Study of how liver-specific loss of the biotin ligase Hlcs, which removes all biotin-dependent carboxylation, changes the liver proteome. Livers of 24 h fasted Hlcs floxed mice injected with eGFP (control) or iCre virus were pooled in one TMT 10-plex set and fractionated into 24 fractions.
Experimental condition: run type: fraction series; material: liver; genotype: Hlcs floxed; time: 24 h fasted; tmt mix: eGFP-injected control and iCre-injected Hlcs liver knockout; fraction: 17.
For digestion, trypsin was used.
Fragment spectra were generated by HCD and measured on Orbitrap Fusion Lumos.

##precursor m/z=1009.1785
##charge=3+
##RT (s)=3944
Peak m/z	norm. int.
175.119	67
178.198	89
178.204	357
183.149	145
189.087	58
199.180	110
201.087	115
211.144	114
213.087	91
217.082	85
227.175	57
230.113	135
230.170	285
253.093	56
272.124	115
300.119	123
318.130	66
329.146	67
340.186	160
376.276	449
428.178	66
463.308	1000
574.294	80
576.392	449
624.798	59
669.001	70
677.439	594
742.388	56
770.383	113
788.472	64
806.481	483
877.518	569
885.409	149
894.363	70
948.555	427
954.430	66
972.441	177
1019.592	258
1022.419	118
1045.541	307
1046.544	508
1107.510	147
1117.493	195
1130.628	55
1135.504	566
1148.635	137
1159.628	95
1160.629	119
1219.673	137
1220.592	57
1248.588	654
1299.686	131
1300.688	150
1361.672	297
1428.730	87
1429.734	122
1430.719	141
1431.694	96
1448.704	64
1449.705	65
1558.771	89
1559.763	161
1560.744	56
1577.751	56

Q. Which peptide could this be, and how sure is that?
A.
  LLQDYHDSYLLSETQAEAAAETLSK[TMT6plex] (99%)

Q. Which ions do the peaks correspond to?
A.
m/z 376.276: y1
m/z 463.308: y2
m/z 576.392: y3
m/z 677.439: y4
m/z 806.481: y5
m/z 877.518: y6
m/z 948.555: y7
m/z 1019.592: y8
m/z 1148.635: y9
m/z 1219.673: y10
m/z 227.175: b2
m/z 770.383: b6
m/z 885.409: b7
m/z 972.441: b8
m/z 1135.504: b9
m/z 1248.588: b10
m/z 624.798: b10++
m/z 1361.672: b11
m/z 1448.704: b12
m/z 1577.751: b13
m/z 788.472: y5-H2O
m/z 1130.628: y9-H2O
m/z 954.430: b8-H2O
m/z 1117.493: b9-H2O
m/z 199.180: a2
m/z 742.388: a6
m/z 1107.510: a9
m/z 1220.592: a10
m/z 189.087: internal-SE-CO
m/z 201.087: internal-AE
m/z 217.082: internal-SE
m/z 230.113: internal-TQ
m/z 253.093: internal-HD
m/z 272.124: internal-AEA
m/z 300.119: internal-SET-H2O
m/z 318.130: internal-SET
m/z 329.146: internal-QAE
m/z 230.170: intact tag
m/z 1449.705: b12 iso1

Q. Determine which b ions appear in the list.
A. b2, b6, b7, b8, b9, b10, b11, b12 and b13.